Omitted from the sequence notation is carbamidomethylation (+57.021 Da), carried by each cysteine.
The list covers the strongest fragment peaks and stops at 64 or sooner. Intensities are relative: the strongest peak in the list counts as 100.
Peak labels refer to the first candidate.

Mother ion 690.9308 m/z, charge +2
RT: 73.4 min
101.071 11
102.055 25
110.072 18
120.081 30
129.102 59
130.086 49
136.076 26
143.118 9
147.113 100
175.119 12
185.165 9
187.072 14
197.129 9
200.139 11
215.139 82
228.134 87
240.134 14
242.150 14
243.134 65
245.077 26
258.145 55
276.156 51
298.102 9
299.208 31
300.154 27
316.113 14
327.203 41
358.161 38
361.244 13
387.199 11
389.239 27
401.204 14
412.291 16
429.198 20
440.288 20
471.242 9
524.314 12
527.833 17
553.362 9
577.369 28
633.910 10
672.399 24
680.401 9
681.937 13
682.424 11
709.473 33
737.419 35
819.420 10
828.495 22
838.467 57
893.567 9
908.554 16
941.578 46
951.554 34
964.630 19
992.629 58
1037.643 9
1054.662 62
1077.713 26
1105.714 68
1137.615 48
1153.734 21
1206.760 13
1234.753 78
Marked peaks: 102.055 -> imm E, 129.102 -> y1-H2O, 130.086 -> y1-NH3, 147.113 -> y1, 200.139 -> a3, 228.134 -> b3, 258.145 -> y2-H2O, 276.156 -> y2, 299.208 -> a4, 327.203 -> b4, 389.239 -> y3, 412.291 -> a5, 440.288 -> b5, 527.833 -> y9^2+, 577.369 -> y10^2+, 633.910 -> y11^2+, 672.399 -> y6, 682.424 -> precursor-NH3^2+, 709.473 -> b7, 828.495 -> y7, 941.578 -> y8, 964.630 -> a10, 992.629 -> b10, 1037.643 -> y9-NH3, 1054.662 -> y9, 1077.713 -> a11, 1105.714 -> b11, 1153.734 -> y10, 1206.760 -> a12, 1234.753 -> b12
Call: GGLVLLRPSVLEK [very high]
Modified residues: none
Formula: C63H113N17O17
Calculated monoisotopic mass: 1379.8500 Da
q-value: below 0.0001
Order not fixed by the main ion series: P8-V10
Probable co-eluting peptide: LEGELTGGVYTLK (2+, m/z 690.38): 243.134 -> b2, 300.154 -> b3, 361.244 -> y3, 429.198 -> b4, 680.401 -> y6, 737.419 -> y7, 838.467 -> y8, 951.554 -> y9, 1137.615 -> y11

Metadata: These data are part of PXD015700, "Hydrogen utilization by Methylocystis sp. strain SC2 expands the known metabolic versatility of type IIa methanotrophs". Sample from Methylocystis hydrogenophila. Sample details: strain: SC2; material: cells. The digest was prepared with trypsin. Instrument of acquisition: Q Exactive.